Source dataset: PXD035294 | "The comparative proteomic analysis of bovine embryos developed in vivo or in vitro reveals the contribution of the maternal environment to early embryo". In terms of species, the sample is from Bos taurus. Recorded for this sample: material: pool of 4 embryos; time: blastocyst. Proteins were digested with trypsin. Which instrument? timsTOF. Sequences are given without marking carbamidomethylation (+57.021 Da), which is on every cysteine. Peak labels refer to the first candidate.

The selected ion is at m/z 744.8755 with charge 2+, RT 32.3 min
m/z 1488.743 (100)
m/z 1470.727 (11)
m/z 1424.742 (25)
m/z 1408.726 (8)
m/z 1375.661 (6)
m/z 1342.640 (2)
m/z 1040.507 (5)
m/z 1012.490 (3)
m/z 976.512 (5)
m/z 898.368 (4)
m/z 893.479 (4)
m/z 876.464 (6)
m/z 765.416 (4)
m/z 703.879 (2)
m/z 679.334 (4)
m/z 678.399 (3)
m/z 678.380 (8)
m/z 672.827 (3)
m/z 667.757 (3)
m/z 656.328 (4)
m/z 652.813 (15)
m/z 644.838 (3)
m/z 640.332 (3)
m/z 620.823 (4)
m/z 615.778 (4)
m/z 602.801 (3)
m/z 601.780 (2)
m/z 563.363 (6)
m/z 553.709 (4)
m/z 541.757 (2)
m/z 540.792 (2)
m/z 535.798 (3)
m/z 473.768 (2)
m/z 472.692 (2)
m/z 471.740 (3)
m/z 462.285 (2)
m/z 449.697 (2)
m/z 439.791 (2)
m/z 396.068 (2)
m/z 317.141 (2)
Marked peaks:
563.36	y4
678.40	y5 +D
765.42	y6 +S
893.48	y7 +Q
1040.51	y8 +M(ox)
652.81	y10^2+ +TY
1375.66	y11 +A
541.76	b9^2+
1342.64	b11 +FL
876.46	y7-NH3
976.51	y8-CH4SO
679.33	y11-H2O^2+
1488.74	p
Suggested sequence: IATYM(ox)QSDRFLK
Confidence in the match: 99%
Formula: C66H105N17O20S
Error: -5.2 ppm
Matched intensity: 58%
Bond coverage: 9 of 11
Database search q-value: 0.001
From protein: Glutathione S-transferase (GSTM3, Q2KIV8)
Residues: 198-209
Species: Bos taurus
Neutral mass: 1487.736 Da
Residues the ladder does not order: T3-Y4, F10-L11